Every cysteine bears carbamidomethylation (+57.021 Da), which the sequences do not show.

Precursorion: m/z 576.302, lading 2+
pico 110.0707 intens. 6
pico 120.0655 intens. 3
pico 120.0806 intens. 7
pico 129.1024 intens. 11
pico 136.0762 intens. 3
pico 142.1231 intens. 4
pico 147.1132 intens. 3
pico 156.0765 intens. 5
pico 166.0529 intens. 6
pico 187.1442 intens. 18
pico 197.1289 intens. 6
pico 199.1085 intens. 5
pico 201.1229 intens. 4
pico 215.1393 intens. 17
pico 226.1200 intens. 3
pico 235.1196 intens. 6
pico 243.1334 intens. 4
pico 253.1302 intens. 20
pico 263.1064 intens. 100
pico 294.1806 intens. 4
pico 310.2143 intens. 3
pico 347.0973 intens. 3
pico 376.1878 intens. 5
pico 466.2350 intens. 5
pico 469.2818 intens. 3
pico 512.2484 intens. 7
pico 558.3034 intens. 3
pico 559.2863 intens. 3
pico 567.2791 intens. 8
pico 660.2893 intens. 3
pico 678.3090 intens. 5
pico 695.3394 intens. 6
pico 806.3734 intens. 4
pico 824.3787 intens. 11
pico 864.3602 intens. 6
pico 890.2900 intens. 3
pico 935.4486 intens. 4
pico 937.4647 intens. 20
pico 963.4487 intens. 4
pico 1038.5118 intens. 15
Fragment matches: 294.1806: y2 +KF, 466.2350: y4 +GD, 567.2791: y5 +T, 695.3394: y6 +Q, 824.3787: y7 +E, 937.4647: y8 +L, 1038.5118: y9 +T, 215.1393: b2 +IT, 678.3090: y6-NH3, 806.3734: y7-H2O, 197.1289: b2-H2O, 310.2143: b3-H2O, 187.1442: a2, 120.0806: F immonium
Leading candidate: ITLEQTGDKF
Assignment confidence: 0.99
Competing matches: nothing close
Modified residues: none; Elemental formula: C51H82N12O18; Calculated mass: 1150.5870 Da; Share of listed intensity explained: 36%; Bond coverage: 7 of 9; Protein: Fatty acid-binding protein, intestinal (fabp2, Q8AX65); Species: Danio rerio; Measured neutral mass: 1150.589 Da; Peptide ends: one end was not made by the enzyme

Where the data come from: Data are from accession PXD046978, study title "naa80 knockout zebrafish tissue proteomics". Biological source: Danio rerio. Zebrafish carrying CRISPR knockout alleles of naa80, the actin N-terminal acetyltransferase, were used to test whether Naa80 acetylates actins in vivo. Skeletal muscle, heart and gut from wild-type, heterozygous and homozygous (two allele) adult fish were analysed by shotgun proteomics to read actin N-terminal acetylation status. Conditions of this sample: material: gut; genotype: wild type. Proteins were subjected to digestion with trypsin. Fragment spectra were generated by HCD and measured on Orbitrap Exploris 480.